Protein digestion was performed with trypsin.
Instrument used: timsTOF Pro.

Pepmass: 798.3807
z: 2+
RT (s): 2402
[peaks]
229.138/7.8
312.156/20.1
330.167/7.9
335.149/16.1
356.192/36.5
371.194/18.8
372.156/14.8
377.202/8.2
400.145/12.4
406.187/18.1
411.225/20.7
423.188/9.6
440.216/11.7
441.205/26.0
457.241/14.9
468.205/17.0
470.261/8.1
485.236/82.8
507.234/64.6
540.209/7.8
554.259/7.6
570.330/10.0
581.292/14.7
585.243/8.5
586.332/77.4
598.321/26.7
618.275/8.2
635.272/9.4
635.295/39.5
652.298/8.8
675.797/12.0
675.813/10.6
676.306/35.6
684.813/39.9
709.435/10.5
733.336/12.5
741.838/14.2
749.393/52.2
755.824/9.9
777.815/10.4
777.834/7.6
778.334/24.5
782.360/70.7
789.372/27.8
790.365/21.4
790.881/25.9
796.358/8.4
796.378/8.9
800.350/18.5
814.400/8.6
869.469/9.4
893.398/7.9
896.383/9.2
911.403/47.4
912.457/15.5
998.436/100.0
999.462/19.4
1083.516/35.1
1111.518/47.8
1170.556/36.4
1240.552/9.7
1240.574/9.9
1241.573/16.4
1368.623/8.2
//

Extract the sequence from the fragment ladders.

Taking the precursor at m/z 798.3807 with its charge of 2+, we get a neutral mass of 1594.747 Da.

Reading from the C-terminal end, the y series starts at water plus a proton (19.018):
y2 335.149: +316.131 = maybe C(+57.02) + R; order not shown
y3 406.187: +71.038 = A
y4 507.234: +101.047 = T
y5 635.295: +128.061 = Q
y6 782.360: +147.065 = F
y7 911.403: +129.043 = E
y8 998.436: +87.033 = S
y9 1111.518: +113.082 = L/I
y10 1240.552: +129.034 = E
y11 1368.623: +128.071 = Q
Whole peptide (MH+) minus the last y ion: 227.13 = maybe A + R, or L/I + N, or Q + V; order not shown

In the b series, reading runs from the N-terminus and begins at a proton (1.007):
b ion 356.192: +355.185 = a gap that this step does not resolve
b ion 485.236: +129.044 = E
b ion 598.321: +113.085 = L/I
b ion 814.400: +216.079 = maybe D + T, or E + S; order not shown

Together the steps give {227.13}QELSEFQTA{316.131}, with each open stretch written as its mass. Leu and Ile weigh the same, so both are written L.

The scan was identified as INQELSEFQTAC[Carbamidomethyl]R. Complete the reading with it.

227.13: IN, 227.127 by calculation
316.131: C[Carbamidomethyl]R, 316.132 by calculation
Whole peptide: calculated 1594.741 Da, measured 1594.747.

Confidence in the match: 99%
Fragment matches: 312.156 internal ELS-H2O, 330.167 internal ELS, 335.149 y2, 356.192 b3, 371.194 internal QEL, 406.187 y3, 457.241 a4, 468.205 b4-NH3, 485.236 b4, 507.234 y4, 581.292 b5-NH3, 598.321 b5, 635.295 y5, 675.813 y11-H2O(2+), 676.306 y11-NH3(2+), 684.813 y11(2+), 741.838 y12(2+), 782.360 y6, 789.372 parent-H2O(2+), 796.378 b7-H2O, 814.400 b7, 893.398 y7-H2O, 911.403 y7, 998.436 y8, 1111.518 y9, 1240.552 y10, 1368.623 y11